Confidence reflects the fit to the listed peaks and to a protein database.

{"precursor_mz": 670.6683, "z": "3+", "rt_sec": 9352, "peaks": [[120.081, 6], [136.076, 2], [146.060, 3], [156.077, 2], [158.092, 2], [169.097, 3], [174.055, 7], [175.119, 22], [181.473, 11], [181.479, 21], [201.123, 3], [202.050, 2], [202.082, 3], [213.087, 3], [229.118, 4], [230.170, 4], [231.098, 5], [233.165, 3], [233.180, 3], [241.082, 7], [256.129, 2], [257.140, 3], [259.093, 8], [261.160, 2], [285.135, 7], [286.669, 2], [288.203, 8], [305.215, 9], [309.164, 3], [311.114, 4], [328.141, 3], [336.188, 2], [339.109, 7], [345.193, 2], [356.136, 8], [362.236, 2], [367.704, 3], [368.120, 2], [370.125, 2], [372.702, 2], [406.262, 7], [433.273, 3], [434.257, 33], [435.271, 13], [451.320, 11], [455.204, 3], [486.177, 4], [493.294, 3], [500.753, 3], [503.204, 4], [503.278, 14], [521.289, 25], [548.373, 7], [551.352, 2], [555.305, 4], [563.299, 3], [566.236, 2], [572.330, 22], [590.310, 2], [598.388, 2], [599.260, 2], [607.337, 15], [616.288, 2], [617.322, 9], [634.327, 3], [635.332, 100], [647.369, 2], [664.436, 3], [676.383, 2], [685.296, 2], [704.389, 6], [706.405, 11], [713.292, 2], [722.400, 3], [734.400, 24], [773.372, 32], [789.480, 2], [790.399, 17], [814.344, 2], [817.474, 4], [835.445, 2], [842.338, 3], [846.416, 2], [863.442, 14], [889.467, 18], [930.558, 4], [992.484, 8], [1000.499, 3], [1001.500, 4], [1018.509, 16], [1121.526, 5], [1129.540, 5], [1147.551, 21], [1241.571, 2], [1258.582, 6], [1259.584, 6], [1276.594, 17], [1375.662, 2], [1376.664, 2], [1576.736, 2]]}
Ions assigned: 175.119 y1; 288.203 y2; 435.271 y3; 572.330 y4; 286.669 y4^2+; 790.399 y5; 889.467 y6; 1018.509 y7; 1147.551 y8; 1276.594 y9; 1375.662 y10; 1576.736 y12; 434.257 b1; 521.289 b2; 635.332 b3; 734.400 b4; 863.442 b5; 992.484 b6; 1121.526 b7; 158.092 y1-17; 555.305 y4-17; 773.372 y5-17; 1000.499 y7-18; 500.753 y7-18^2+; 1129.540 y8-18; 1258.582 y9-18; 503.278 b2-18; 617.322 b3-18; 846.416 b5-17; 406.262 a1; 493.294 a2; 607.337 a3; 706.405 a4; 835.445 a5; 201.123 int(VE-28); 202.082 int(SN); 229.118 int(VE); 231.098 int(EE-28); 233.165 int(FL-28); 241.082 int(EE-18); 257.140 int(HF-28); 259.093 int(EE); 261.160 int(FL); 285.135 int(HF); 328.141 int(W[Dioxidation]H-28); 356.136 int(W[Dioxidation]H); 455.204 int(VW[Dioxidation]H); 503.204 int(W[Dioxidation]HF); 616.288 int(W[Dioxidation]HFL); 120.081 immonium F; 305.215 tag ion; 1001.500 y7-18 isotope; 1259.584 y9-18 isotope; 1376.664 y10 isotope
Suggested sequence: [TMTpro]-ESNVEEEVW[Dioxidation]HFLR
ID confidence: 0.90
PTMs: a TMTpro tag on the N-terminus and dioxidation on W9
Elemental formula: C83[13C]7H133N21[15N]2O29
Mass error: +0.8 ppm
Share of listed intensity explained: 77%
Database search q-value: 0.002
Source protein: Inorganic pyrophosphatase 2, mitochondrial (Ppa2, Q91VM9)
Residues: 317-329
Species: Mus musculus
Observed mass: 2008.983 Da
Order not fixed by the main ion series: none

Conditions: Species listed for the study: Homo sapiens and Mus musculus. Conditions of this sample: run type: fraction series; material: hippocampus; tmt channels: wild type and Crbn knockout mice (4 each); fraction: 4. Proteins were proteolysed with trypsin. Peptides were fragmented with HCD and the spectra were recorded on Orbitrap Eclipse.